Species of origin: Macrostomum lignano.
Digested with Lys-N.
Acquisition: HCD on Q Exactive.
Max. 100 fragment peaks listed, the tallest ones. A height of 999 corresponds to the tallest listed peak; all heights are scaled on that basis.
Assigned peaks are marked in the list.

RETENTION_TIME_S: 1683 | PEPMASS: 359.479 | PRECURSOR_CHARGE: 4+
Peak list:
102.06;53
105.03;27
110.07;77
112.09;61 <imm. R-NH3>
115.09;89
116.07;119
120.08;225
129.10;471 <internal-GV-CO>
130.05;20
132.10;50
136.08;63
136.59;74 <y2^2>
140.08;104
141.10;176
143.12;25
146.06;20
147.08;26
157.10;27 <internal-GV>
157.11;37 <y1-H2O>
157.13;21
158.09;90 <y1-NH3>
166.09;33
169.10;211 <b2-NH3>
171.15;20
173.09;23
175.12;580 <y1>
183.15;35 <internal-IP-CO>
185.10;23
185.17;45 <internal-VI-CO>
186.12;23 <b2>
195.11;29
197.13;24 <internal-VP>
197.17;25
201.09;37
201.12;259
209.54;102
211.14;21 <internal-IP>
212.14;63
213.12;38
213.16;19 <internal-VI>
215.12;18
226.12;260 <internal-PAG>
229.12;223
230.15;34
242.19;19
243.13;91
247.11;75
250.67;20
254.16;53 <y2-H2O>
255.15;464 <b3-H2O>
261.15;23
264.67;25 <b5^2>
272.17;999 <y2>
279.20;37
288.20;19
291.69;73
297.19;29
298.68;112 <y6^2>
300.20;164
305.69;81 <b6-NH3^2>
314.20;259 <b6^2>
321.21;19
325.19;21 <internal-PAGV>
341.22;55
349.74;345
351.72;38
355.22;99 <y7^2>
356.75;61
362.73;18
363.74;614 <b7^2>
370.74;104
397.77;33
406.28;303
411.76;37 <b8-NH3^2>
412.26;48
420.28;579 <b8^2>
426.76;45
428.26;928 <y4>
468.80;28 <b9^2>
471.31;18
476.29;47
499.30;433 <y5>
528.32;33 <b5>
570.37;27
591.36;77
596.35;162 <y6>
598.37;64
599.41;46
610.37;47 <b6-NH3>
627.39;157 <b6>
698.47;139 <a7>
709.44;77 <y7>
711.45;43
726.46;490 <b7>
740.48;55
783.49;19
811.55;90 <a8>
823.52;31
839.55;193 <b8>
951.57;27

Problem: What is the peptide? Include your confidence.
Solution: KGSRVVVIPAGVPR, probability 99%

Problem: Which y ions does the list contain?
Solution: y1, y2, y4, y5, y6 and y7.